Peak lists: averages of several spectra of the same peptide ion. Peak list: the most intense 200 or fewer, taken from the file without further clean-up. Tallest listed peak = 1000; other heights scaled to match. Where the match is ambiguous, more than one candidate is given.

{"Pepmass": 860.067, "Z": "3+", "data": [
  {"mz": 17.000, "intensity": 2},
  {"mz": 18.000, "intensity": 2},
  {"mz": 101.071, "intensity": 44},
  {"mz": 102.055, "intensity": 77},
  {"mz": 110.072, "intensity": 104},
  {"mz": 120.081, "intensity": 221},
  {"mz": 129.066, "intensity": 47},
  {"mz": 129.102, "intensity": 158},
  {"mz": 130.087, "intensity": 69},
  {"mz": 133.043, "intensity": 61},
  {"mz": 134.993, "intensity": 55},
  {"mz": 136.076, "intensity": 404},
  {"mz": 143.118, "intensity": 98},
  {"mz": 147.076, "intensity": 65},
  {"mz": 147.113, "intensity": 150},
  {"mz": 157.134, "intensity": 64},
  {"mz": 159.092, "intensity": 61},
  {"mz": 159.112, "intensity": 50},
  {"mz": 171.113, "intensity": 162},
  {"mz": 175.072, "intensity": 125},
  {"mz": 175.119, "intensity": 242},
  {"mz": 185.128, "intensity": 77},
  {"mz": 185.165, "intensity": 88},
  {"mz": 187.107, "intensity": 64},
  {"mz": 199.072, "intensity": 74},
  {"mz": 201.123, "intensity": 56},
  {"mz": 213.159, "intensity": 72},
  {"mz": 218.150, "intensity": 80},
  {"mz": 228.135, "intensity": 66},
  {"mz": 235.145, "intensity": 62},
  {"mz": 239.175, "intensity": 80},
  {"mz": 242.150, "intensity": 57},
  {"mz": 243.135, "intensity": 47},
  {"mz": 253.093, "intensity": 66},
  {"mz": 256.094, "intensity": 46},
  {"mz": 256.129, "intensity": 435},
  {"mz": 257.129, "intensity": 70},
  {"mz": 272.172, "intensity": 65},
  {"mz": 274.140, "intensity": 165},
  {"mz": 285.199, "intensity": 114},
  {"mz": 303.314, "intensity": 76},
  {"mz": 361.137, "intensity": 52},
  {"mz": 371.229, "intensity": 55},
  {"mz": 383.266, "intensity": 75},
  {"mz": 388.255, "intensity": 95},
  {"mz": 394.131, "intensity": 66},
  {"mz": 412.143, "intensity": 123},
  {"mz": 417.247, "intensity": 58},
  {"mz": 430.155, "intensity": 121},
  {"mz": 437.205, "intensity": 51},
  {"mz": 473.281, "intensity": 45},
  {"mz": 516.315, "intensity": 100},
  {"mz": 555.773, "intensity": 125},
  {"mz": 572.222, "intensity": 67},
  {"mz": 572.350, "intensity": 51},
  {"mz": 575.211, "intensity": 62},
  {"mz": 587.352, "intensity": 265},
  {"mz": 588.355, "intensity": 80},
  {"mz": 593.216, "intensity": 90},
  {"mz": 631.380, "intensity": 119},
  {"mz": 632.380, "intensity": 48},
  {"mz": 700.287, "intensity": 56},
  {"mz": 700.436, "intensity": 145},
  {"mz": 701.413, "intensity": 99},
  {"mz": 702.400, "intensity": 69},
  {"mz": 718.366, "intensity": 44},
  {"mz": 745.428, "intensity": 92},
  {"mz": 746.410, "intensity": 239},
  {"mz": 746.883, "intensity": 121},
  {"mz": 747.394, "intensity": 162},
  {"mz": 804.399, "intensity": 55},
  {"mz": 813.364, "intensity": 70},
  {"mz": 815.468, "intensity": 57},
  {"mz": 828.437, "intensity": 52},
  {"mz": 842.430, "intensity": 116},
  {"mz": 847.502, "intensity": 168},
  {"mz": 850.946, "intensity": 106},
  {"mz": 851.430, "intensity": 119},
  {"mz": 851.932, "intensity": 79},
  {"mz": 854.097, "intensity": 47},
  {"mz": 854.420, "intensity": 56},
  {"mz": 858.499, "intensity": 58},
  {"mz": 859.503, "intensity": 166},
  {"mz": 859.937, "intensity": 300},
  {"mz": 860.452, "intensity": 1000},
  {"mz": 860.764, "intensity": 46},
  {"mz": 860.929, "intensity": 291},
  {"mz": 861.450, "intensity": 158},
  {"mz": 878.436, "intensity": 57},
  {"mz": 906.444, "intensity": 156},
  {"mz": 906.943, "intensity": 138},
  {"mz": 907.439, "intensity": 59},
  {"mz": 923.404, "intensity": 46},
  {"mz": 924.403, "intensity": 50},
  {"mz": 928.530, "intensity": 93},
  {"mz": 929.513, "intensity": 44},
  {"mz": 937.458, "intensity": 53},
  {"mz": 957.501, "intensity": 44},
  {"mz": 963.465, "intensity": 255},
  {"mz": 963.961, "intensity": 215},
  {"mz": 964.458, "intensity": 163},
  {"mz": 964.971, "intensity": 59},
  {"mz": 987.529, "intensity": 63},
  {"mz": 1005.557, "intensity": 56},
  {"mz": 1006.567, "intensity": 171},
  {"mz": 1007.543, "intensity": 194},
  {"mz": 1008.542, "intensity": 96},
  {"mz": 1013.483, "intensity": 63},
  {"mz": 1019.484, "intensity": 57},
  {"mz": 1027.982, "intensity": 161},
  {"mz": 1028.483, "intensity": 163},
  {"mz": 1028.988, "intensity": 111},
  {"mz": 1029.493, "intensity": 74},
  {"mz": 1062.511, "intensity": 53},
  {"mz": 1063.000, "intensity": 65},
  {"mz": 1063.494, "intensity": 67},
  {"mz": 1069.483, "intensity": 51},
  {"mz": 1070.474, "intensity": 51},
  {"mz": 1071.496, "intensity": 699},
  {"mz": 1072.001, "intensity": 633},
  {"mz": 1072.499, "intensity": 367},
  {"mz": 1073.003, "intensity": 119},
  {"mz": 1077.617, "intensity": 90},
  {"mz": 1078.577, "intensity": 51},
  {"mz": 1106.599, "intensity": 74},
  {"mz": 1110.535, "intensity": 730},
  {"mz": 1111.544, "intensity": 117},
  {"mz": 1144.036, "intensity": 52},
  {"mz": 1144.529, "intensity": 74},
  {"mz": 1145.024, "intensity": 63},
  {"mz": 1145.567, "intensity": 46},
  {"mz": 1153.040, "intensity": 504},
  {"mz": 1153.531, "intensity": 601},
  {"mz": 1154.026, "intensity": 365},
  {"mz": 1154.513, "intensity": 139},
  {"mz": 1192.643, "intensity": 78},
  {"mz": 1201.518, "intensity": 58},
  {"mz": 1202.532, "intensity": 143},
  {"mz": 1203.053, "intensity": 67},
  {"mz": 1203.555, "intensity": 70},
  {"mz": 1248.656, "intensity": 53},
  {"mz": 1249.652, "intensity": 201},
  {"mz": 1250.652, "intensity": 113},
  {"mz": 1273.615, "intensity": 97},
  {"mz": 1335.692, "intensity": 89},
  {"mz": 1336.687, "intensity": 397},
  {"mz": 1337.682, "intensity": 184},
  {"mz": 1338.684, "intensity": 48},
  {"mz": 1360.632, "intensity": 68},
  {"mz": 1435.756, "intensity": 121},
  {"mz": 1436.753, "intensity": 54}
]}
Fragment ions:
| m/z | ion |
|---|---|
| 175.119 | y1+ |
| 417.247 | y3+ |
| 516.315 | y4+ |
| 587.352 | y5+ |
| 700.436 | y6+ |
| 847.502 | y7+ |
| 1007.543 | y8+ |
| 1106.599 | y9+ |
| 746.883 | y12++ |
| 804.399 | y13++ |
| 906.444 | y15++ |
| 963.465 | y16++ |
| 1027.982 | y17++ |
| 1071.496 | y18++ |
| 1153.040 | y19++ |
| 175.072 | b2+ |
| 274.140 | b3+ |
| 437.205 | b4+ |
| 1202.532 | b21++ |
| 1019.484 | y17-NH3++ |
| 1144.036 | y19-H2O++ |
| 256.129 | b3-H2O+ |
| 147.076 | a2+ |
| 143.118 | internal-AV-CO |
| 157.134 | internal-IA-CO |
| 159.112 | internal-SV-CO |
| 171.113 | internal-AV |
| 185.128 | internal-IA |
| 185.165 | internal-VL-CO |
| 187.107 | internal-SV |
| 213.159 | internal-VL |
| 243.135 | internal-LE |
| 102.055 | imm(E) |
| 120.081 | imm(F) |
| 133.043 | imm(C(cam)) |
| 136.076 | imm(Y) |
| 257.129 | b3-H2O+ iso1 |
| 588.355 | y5+ iso1 |
| 747.394 | y12++ iso1 |
| 906.943 | y15++ iso1 |
| 907.439 | y15++ iso2 |
| 963.961 | y16++ iso1 |
| 964.458 | y16++ iso2 |
| 964.971 | y16++ iso3 |
| 1008.542 | y8+ iso1 |
| 1028.483 | y17++ iso1 |
| 1028.988 | y17++ iso2 |
| 1029.493 | y17++ iso3 |
| 1072.001 | y18++ iso1 |
| 1072.499 | y18++ iso2 |
| 1073.003 | y18++ iso3 |
| 1144.529 | y19-H2O++ iso1 |
| 1145.024 | y19-H2O++ iso2 |
| 1153.531 | y19++ iso1 |
| 1154.026 | y19++ iso2 |
| 1154.513 | y19++ iso3 |
| 1203.053 | b21++ iso1 |
| 1203.555 | b21++ iso2 |
Top candidate: SSVYSENGFDRDDVC(cam)FIAVLER
Assignment confidence: 99%

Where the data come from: Material from Escherichia coli was analysed. Fragmentation = HCD.